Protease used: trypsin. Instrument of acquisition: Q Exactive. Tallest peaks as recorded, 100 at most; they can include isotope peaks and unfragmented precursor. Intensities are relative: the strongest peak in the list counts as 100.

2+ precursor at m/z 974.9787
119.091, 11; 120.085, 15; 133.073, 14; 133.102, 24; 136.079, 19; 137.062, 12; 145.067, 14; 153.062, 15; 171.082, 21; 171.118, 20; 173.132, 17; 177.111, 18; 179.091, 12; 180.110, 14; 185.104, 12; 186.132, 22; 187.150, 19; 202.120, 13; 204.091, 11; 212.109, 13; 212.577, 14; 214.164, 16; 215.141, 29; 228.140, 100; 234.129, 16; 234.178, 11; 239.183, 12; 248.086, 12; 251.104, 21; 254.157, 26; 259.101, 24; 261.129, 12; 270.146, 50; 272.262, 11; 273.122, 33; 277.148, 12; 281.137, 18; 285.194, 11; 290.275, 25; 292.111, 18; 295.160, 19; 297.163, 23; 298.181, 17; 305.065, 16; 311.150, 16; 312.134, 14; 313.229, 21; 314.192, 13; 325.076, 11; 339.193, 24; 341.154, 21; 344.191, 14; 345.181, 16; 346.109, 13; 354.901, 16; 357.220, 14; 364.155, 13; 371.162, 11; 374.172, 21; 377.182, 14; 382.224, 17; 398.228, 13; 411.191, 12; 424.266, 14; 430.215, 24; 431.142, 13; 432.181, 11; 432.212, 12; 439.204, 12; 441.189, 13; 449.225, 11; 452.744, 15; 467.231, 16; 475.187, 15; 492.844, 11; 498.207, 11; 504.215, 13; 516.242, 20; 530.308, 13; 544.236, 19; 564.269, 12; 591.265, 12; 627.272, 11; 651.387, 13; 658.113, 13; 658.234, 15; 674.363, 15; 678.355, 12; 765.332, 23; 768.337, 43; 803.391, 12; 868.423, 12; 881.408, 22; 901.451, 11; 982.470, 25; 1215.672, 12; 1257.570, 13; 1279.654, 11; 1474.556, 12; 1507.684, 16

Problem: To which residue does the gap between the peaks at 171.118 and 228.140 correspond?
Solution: Delta = 57.022; match: glycine (G) (residue mass 57.021).

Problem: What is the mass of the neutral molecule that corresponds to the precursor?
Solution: The calculation (m/z − 1.00728) × 2 returns 1947.943 Da.

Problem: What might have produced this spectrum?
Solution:
- VAGLTSYFQTIGEDEYR [99%]

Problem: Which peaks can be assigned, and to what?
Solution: [(120.085, "F immonium"), (136.079, "Y immonium"), (171.118, "b2"), (228.140, "b3"), (424.266, "b5-18"), (449.225, "y3-18"), (467.231, "y3"), (564.269, "y4-18"), (674.363, "b7-18"), (768.337, "y6"), (881.408, "y7"), (982.470, "y8"), (1257.570, "y10"), (1507.684, "y12")]

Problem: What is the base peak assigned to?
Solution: m/z 228.140 is identified as b3, representing the first 3 residues (VAG), charge 1+.

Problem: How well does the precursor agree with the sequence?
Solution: With a calculated m/z of 974.9680, the error comes to +11.0 ppm.

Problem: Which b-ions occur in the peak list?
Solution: b2 and b3.